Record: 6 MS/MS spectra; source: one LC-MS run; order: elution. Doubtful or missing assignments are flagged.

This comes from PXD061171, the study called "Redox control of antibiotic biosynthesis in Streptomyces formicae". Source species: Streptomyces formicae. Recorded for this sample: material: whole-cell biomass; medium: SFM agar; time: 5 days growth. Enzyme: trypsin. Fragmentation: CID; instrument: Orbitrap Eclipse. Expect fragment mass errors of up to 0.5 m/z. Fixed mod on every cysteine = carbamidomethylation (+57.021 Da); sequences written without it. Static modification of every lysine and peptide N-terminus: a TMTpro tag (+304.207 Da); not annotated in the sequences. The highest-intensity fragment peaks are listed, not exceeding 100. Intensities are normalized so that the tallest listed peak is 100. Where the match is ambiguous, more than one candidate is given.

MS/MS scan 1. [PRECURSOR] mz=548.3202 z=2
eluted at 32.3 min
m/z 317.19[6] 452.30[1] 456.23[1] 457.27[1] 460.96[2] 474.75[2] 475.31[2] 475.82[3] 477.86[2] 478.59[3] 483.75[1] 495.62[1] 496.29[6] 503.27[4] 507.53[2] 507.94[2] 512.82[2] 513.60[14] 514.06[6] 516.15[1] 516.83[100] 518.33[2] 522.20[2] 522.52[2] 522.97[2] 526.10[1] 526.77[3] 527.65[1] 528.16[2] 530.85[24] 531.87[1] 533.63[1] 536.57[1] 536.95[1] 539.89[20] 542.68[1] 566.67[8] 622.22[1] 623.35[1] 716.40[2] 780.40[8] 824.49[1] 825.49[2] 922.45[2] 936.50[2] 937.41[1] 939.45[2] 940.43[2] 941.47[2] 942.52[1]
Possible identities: no confident match
Observed mass: 1094.626 Da

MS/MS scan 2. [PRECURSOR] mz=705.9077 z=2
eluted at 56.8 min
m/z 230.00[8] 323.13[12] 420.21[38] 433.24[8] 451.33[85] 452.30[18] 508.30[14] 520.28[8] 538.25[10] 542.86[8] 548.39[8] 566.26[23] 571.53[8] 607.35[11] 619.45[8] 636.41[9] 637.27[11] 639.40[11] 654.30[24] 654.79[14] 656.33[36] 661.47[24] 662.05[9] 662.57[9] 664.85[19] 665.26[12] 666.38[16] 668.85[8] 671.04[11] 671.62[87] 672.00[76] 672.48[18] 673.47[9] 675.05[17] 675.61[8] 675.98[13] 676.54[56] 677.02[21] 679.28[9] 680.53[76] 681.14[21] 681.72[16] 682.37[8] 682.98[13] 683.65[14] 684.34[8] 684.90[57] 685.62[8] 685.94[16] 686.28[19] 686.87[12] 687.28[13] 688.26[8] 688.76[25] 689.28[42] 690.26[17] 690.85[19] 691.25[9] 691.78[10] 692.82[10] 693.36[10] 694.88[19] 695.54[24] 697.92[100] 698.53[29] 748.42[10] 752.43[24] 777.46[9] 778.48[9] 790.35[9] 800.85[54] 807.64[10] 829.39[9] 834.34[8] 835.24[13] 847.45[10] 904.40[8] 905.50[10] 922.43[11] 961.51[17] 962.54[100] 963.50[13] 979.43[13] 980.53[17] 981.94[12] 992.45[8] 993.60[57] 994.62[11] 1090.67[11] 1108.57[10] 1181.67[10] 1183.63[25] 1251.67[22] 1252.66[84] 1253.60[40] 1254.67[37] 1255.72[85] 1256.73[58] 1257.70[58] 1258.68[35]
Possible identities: unknown
Observed mass: 1409.801 Da

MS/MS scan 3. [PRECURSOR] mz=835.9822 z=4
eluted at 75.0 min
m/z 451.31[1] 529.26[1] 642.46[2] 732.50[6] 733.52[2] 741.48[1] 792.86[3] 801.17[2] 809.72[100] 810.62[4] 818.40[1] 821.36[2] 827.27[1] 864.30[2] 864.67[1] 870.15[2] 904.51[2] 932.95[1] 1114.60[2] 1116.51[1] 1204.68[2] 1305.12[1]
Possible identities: unknown
Observed mass: 3339.900 Da

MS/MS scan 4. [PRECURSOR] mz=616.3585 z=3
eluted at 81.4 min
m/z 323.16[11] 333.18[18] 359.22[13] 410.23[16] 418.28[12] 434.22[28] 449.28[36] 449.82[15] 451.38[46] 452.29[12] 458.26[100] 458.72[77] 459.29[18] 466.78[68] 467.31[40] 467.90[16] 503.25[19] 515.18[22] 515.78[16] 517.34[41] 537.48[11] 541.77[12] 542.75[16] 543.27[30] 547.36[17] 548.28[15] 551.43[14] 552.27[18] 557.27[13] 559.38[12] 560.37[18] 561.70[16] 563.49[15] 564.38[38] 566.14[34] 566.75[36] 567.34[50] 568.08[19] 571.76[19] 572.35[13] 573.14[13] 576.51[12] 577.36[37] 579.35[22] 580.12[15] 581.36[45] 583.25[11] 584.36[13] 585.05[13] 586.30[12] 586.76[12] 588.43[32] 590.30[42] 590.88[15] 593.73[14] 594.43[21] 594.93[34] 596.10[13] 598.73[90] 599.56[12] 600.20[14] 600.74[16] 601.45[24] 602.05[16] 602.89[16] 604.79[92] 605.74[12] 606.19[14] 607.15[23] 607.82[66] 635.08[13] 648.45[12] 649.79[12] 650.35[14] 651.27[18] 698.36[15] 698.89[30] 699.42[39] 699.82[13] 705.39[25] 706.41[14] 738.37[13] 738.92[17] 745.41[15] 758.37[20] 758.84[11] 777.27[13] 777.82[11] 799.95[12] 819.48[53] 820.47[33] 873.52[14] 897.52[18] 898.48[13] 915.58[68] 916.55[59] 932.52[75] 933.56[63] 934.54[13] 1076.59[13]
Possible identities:
1. LGAGTDIPLGTLTTGR, confident, 98%
Cleavages seen: 8 of 15 | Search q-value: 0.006 | Observed mass: 1846.054 Da
Identified fragments:
- y3, 333.18
- y4, 434.22
- y5, 547.36
- y6, 648.45
- y7, 705.39
- y9, 915.58
- y9 2+, 458.26
- b1, 418.28
- b6, 819.48
- b7, 932.52
- y10 2+ or b8 2+, 515.18
- y7 M+1, 706.41
- b6 M+1, 820.47

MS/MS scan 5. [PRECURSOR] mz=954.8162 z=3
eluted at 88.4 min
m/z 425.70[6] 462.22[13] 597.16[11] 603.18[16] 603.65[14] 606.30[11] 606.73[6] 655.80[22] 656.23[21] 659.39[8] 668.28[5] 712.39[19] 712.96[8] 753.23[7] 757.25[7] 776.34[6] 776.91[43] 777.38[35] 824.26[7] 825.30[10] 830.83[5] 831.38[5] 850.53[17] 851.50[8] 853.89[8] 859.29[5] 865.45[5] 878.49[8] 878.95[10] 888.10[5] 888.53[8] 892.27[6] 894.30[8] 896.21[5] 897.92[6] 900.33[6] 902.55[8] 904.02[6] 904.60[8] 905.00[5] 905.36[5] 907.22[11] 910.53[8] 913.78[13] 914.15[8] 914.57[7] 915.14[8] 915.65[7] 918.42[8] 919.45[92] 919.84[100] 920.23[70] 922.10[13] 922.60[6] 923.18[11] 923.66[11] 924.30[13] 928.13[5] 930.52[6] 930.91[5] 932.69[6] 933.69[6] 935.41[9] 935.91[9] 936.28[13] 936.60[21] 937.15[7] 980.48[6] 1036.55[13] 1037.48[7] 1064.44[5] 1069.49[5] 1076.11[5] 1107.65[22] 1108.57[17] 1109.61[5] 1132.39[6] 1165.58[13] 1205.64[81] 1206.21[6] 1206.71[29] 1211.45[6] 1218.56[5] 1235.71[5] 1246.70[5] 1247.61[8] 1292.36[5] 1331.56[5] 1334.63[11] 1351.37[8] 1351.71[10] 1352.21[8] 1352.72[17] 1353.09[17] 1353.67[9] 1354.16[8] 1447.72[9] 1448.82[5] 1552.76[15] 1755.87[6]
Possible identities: none found
Observed mass: 2861.427 Da

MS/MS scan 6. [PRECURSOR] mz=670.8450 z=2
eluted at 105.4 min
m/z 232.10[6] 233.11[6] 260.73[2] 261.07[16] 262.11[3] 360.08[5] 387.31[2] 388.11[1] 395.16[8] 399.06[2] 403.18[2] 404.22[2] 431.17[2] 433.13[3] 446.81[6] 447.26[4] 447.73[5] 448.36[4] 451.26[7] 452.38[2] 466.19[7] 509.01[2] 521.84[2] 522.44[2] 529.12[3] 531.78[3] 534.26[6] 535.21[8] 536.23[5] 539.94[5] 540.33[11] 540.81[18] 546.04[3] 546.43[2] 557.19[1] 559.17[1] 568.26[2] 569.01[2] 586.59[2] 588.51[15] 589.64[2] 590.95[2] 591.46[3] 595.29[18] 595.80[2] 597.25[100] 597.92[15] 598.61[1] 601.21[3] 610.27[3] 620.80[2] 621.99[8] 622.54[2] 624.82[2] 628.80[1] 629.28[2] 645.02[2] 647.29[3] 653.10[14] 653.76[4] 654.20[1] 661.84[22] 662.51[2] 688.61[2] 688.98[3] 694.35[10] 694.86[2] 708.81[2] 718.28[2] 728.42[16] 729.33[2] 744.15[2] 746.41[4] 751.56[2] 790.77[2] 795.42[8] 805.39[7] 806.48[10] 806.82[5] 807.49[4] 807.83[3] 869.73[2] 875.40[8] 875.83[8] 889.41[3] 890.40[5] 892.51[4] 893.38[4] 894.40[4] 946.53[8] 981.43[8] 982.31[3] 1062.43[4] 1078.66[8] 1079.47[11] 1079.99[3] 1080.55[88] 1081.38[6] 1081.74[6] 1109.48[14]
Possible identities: no peptide assigned
Observed mass: 1339.675 Da